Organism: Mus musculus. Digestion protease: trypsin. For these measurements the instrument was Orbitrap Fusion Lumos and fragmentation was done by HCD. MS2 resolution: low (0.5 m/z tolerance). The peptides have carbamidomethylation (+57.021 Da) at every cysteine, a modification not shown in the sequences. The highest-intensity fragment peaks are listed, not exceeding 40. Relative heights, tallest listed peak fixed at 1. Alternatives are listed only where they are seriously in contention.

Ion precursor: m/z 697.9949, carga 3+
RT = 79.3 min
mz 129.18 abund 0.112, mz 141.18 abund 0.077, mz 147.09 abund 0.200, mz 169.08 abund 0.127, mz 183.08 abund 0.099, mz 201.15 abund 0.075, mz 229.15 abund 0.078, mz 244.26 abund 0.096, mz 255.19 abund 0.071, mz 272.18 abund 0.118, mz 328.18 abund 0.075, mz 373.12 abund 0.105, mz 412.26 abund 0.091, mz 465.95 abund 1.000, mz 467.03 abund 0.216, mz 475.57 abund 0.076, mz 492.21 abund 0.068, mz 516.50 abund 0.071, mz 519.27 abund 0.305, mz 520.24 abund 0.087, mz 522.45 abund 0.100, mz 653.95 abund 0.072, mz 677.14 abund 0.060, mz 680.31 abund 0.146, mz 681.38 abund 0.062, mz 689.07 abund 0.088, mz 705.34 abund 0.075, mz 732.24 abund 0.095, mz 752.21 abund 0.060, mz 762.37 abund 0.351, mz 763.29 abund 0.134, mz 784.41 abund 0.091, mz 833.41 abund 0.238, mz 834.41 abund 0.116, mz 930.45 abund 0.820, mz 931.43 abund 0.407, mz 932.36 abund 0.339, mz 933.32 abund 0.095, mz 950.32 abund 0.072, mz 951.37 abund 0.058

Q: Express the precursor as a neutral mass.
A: 2090.963 Da, calculated as (m/z − 1.00728) × 3.

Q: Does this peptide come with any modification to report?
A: Yes, record oxidation on M5.

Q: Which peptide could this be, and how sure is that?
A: KDEPM[Oxidation]DMSVIPAGGEPFQK
Probability correct: 85%
Lower-ranked matches: KDEPMDM[Oxidation]SVIPAGGEPFQK (10%)

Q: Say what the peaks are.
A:
147.09 → y1
519.27 → y4
705.34 → y6
762.37 → y7
833.41 → y8
930.45 → y9
465.95 → y9++
522.45 → y10++
373.12 → b3
732.24 → b6
950.32 → b8
475.57 → b8++
129.18 → y1-H2O or y2-H2O++
520.24 → y4 isotope
763.29 → y7 isotope
834.41 → y8 isotope
931.43 → y9 isotope

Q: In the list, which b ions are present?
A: b3, b6 and b8.

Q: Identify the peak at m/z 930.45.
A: That's y9 at m/z 930.45, in other words the last 9 residues (PAGGEPFQK), charge 1+.

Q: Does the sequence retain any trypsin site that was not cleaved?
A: The count is 1, after K1.